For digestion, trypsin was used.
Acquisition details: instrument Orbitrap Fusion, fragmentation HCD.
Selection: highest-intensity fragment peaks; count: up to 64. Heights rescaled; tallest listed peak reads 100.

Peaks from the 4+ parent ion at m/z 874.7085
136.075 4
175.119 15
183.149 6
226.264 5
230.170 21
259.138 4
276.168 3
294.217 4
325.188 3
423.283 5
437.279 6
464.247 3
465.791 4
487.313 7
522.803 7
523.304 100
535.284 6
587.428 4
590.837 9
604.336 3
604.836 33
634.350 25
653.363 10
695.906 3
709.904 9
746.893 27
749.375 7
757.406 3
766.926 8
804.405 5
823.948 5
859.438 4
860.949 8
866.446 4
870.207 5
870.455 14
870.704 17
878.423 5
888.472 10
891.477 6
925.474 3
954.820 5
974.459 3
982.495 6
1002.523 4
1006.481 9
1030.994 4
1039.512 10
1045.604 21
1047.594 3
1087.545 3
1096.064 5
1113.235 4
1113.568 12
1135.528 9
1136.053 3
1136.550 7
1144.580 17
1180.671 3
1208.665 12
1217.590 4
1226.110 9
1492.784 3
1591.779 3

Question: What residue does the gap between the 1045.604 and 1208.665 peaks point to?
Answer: A difference of 163.061 is observed; it matches tyrosine (Y), residue mass 163.063.

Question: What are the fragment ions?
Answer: 523.304 is b6^2 | 604.836 is b7^2 | 746.893 is y11^2 | 634.350 is y6 | 1045.604 is b6 | 230.170 is cleaved tag | 870.704 is prec-17^4+i | 1144.580 is y18^2 | 175.119 is y1 | 870.455 is prec-17^4 | 1208.665 is b7 | 653.363 is b8^2 | 1039.512 is y16^2 | 888.472 is b12^2 | 709.904 is b9^2 | 1006.481 is y9 | 1135.528 is y10 | 1226.110 is y19^2 | 860.949 is y13^2 | 766.926 is b10^2 | 749.375 is y7 | 535.284 is y5 | 437.279 is b4^2 | 982.495 is y15^2 | 1096.064 is y17^2 | 878.423 is y8 | 823.948 is b11^2 | 870.207 is prec-18^4 | 804.405 is y12^2 | 954.820 is b19^3 | 1002.523 is b14^2 | 587.428 is b1 | 136.075 is immonium Y | 465.791 is b5^2 | 259.138 is y2-17 | 1030.994 is y16-17^2 | 1217.590 is y19-17^2 | 294.217 is b1^2 | 464.247 is y4 | 925.474 is y14^2 | 1180.671 is a7 | 276.168 is y2 | 1087.545 is y17-17^2 | 1492.784 is y11 | 325.188 is int(PLN)

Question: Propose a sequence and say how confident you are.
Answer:
1) [TMT6plex]-K[TMT6plex]TGQGDYPLNNELDK[TMT6plex]EQEDVASTTR (prob. 0.99)

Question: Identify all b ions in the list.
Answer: b1, b4, b5, b6, b7, b8, b9, b10, b11, b12, b14 and b19.

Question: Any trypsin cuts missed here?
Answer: Yes; the enzyme missed 2, after K1 and K15.

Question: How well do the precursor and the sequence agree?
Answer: Taking 874.7097 as the calculated m/z, the error equals -1.4 ppm.

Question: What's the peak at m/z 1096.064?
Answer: The identity of the m/z 1096.064 peak is y17^2: the last 17 residues (LNNELDKEQEDVASTTR), charge 2+.